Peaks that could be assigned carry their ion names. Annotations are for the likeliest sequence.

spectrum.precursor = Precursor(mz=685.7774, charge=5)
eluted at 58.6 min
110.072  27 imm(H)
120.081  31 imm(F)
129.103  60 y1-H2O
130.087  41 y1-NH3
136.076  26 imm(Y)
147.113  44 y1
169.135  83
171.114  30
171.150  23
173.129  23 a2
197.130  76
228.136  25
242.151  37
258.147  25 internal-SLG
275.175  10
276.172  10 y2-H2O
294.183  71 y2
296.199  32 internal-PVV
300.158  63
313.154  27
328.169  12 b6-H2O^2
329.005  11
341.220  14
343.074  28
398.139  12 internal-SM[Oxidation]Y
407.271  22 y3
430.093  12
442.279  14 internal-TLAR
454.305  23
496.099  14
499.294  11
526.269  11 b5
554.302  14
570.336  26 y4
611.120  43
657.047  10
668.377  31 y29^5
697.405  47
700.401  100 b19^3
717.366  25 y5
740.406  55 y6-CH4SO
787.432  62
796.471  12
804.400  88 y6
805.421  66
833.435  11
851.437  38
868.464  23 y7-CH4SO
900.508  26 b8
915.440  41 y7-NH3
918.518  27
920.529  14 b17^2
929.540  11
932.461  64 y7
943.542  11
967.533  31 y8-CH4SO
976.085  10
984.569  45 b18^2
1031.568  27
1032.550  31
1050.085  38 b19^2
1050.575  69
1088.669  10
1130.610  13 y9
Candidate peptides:
#1 SITHSFKVQTLARSLGLQMPVVVQSM[Oxidation]YIFK (confidence 90%)
Elemental formula: C156H254N40O42S2; Calculated monoisotopic mass: 3423.8411 Da; Source protein: Phytanoyl-CoA dioxygenase domain-containing protein 1 (PHYHD1, Q5SRE7); Residues whose order the peaks leave open: I2-S5, F6-V8, Q9-L17, P20-V21

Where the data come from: Taxon: Homo sapiens. The digestion used trypsin. Fragmentation used: HCD.